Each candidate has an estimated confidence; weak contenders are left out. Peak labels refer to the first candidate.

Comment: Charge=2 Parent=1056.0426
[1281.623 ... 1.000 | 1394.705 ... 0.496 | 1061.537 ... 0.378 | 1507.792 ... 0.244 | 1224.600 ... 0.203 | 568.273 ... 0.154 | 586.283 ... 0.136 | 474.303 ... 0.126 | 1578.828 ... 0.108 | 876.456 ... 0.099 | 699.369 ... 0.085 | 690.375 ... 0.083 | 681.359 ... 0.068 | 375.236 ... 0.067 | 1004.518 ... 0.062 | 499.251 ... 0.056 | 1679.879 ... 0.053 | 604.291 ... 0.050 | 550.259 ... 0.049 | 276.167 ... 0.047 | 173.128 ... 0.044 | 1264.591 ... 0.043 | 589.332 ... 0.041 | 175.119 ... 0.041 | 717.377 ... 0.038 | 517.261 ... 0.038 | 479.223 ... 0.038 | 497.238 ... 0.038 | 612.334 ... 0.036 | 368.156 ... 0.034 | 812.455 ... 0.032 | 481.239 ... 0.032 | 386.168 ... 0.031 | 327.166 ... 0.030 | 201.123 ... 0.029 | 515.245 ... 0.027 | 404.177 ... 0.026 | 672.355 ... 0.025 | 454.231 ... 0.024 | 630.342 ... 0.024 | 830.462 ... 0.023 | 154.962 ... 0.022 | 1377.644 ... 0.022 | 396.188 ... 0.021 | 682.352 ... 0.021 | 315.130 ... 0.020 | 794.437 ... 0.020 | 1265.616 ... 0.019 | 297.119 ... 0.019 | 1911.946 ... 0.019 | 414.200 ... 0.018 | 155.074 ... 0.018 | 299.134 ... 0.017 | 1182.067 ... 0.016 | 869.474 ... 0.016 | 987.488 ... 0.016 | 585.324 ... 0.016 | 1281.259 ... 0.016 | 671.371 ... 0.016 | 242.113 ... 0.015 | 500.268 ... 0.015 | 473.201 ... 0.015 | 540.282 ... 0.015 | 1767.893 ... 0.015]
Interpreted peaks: 173.128 = a2, 175.119 = y1, 201.123 = b2, 276.167 = y2, 327.166 = b4-H2O, 375.236 = y3, 414.200 = b5-H2O, 474.303 = y4, 515.245 = b6-H2O, 586.283 = b7-H2O, 589.332 = y5, 604.291 = b7, 690.375 = y6, 699.369 = b8-H2O, 717.377 = b8, 812.455 = b9-H2O, 830.462 = b9, 869.474 = b10-H2O, 876.456 = y7, 987.488 = y8-NH3, 1004.518 = y8, 1061.537 = y9, 1224.600 = y10, 1264.591 = y11-NH3, 1281.623 = y11, 1394.705 = y12, 1507.792 = y13, 1578.828 = y14, 1679.879 = y15
Hits:
#1 SLSGSTALLGYGQWTDVVTR, almost certain, 99%
Modified residues: none | Calculated monoisotopic mass: 2110.0695 Da | Intensity explained: 78% | Backbone bonds with an ion: 16 of 19 | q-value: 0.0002 | From protein: TonB-dependent receptor, plug (PBR_0363, D8DY14) | Taxon: Segatella baroniae

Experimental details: Sample: Segatella baroniae B14. The sample: strain: B14; material: cells; medium: M2-B. Peptides were produced with trypsin as the protease. Tandem mass spectra were obtained on Q Exactive HF by means of HCD fragmentation.